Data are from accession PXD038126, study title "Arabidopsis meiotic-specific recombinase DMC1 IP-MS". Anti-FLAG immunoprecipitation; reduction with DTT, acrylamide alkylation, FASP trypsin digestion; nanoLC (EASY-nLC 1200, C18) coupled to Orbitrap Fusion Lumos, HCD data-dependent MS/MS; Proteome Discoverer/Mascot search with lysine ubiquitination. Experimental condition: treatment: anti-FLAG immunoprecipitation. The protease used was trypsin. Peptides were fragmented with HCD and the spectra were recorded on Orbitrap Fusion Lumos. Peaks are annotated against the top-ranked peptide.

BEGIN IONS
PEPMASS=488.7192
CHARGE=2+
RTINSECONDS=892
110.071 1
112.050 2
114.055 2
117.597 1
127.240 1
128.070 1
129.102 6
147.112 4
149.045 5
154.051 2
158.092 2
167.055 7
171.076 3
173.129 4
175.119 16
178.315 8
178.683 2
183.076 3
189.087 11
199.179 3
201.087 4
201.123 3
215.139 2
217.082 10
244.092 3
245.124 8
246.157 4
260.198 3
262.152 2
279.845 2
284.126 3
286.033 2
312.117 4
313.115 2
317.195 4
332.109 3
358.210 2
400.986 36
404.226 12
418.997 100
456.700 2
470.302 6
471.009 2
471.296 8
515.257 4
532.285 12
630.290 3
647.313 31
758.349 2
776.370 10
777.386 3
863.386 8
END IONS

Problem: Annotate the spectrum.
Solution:
  175.12 y1
  246.16 y2
  317.20 y3
  404.23 y4
  532.29 y5
  647.31 y6
  863.39 y8
  114.06 b1
  201.09 b2
  158.09 y1-NH3
  515.26 y5-NH3
  630.29 y6-NH3
  758.35 y7-H2O
  183.08 b2-H2O
  312.12 b3-H2O
  332.11 int SED

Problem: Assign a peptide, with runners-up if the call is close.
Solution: [+42.0106]-ASEDQSAAR
P(correct): 99%

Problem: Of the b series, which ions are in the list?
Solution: b1 and b2.

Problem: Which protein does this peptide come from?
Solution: Cold shock protein 1 (CSP1, O65639), residues 2 to 10; it is shared, with other genes numbering 4.

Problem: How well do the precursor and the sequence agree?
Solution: The error is -1.9 ppm, given a calculated m/z of 488.7202.